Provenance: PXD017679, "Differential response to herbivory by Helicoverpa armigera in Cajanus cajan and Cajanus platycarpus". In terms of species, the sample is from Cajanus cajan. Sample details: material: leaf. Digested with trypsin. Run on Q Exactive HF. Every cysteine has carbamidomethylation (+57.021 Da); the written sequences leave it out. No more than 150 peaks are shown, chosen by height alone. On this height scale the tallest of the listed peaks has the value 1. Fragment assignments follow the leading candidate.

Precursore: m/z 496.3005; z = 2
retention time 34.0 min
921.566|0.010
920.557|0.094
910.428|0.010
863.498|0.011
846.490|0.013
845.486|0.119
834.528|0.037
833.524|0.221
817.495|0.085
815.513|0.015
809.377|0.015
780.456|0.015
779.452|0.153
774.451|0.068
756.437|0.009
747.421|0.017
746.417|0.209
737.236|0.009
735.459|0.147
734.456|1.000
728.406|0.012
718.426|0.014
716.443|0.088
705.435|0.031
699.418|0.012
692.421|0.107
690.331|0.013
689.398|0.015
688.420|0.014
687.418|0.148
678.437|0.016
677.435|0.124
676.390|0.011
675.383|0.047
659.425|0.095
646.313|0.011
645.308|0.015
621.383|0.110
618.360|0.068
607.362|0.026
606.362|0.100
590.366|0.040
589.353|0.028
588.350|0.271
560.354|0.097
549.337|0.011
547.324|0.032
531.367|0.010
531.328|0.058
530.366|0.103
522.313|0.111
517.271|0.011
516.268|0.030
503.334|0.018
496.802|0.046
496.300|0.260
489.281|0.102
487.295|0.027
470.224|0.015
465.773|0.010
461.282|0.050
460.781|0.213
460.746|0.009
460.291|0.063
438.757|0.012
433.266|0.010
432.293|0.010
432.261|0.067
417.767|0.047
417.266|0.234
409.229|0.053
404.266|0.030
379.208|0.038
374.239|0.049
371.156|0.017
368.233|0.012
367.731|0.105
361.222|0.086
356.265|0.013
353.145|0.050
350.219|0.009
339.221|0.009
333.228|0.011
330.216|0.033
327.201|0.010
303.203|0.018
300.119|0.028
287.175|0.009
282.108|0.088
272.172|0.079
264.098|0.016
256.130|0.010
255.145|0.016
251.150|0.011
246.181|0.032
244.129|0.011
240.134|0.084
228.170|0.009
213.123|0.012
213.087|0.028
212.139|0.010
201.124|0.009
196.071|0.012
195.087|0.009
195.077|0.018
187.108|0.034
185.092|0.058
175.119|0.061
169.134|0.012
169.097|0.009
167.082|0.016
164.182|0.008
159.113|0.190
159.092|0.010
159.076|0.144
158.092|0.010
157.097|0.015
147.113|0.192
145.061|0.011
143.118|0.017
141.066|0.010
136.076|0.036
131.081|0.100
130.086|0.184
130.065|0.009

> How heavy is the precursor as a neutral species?
990.586 Da, the result of (m/z minus 1.00728) times 2.

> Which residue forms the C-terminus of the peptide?
K, lysine.

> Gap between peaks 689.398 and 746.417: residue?
Delta = 57.019; match: glycine (G) (residue mass 57.021).

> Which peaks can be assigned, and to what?
147.113	y1 +K
246.181	y2 +V
303.203	y3 +G
530.366	y5 +KV
677.435	y6 +F
339.221	y6++
734.456	y7 +G
367.731	y7++
833.524	y8 +V
417.266	y8++
920.557	y9 +S
460.781	y9++
159.076	b2 +AS
689.398	b7
746.417	b8 +G
845.486	b9 +V
130.086	y1-NH3
228.170	y2-H2O
141.066	b2-H2O
240.134	b3-H2O
728.406	b8-H2O
131.081	a2
718.426	a8
817.495	a9
487.295	p-H2O++
496.300	p++
157.097	internal-VG
159.113	internal-SV-CO
169.097	internal-SV-H2O
187.108	internal-SV
244.129	internal-SVG
432.261	internal-VGFK
368.233	y7++ M+1
417.767	y8++ M+1
433.266	internal-VGFK M+1
461.282	y9++ M+1
496.802	p++ M+1
531.367	y5 M+1
678.437	y6 M+1
735.459	y7 M+1
747.421	b8 M+1
834.528	y8 M+1
846.490	b9 M+1
921.566	y9 M+1

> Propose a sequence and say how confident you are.
ASVGFKVGVK
Confidence: high

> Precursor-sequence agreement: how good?
+0.2 ppm, based on a calculated m/z of 496.3004.

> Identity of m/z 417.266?
Ion y8++ is the peak at m/z 417.266: the last 8 residues (VGFKVGVK), charge 2+.

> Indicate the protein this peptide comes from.
Ribulose bisphosphate carboxylase large chain (KK1_034753, A0A151RMH4), residues 9 to 18.